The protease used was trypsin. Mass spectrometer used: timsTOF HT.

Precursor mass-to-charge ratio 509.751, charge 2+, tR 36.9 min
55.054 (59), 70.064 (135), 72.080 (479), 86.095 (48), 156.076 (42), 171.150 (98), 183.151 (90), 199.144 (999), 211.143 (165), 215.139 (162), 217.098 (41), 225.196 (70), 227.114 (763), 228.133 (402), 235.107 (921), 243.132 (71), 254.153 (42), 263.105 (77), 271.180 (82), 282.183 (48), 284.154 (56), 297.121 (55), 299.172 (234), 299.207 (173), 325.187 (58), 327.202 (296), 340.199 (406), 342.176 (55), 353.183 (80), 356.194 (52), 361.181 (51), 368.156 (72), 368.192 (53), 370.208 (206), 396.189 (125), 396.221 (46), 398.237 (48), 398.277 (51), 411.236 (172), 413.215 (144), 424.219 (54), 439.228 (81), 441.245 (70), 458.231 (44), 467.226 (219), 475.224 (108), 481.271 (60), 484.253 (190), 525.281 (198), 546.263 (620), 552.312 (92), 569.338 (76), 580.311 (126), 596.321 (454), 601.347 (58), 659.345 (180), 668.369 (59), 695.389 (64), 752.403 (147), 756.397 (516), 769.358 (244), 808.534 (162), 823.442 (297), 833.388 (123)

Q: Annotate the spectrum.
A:
361.18	y3
475.22	y4
546.26	y5
659.35	y6
756.40	y7
263.11	b2
235.11	a2
282.18	internal PIA
299.17	internal IAN
356.19	internal IANG
396.22	internal PIAN
70.06	immonium P
86.10	immonium L/I

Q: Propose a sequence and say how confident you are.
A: DFPIANGER, probability 0.99

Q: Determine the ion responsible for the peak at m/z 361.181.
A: The ion y3 gives the peak at m/z 361.181; it corresponds to the last 3 residues (GER), charge 1+.

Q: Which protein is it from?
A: Carbonic anhydrase 2 (CA2, P00921, Bos taurus), residues 19 to 27 (other genes whose proteins hold it: 1).

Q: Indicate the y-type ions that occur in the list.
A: y3, y4, y5, y6 and y7.